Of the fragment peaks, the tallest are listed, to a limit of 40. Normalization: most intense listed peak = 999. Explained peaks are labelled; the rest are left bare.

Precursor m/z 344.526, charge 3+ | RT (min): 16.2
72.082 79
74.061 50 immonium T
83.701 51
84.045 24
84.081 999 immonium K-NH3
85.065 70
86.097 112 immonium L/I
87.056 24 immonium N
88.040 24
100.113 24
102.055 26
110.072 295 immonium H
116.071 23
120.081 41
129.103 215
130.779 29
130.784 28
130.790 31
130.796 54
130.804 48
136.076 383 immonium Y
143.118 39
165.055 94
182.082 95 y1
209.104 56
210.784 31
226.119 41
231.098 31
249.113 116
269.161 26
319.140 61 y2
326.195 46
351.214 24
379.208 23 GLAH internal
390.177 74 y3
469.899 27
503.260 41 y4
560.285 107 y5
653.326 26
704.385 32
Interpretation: KTNKGLAHY
Posterior probability: 99%
PTMs: none
Theoretical neutral mass: 1030.5560 Da
Intensity explained: 63%
Bonds covered: 5 of 8
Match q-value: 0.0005
Protein match: Transcription elongation factor A protein-like 4 (TCEAL4, Q96EI5)
Position in protein: 129-137
Observed mass: 1030.556 Da
Order taken from the database: K1-K4

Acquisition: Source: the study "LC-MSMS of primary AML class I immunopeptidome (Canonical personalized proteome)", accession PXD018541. Sample from Homo sapiens. Measurement was carried out with no protease digestion. Analysis was carried out on Q Exactive HF.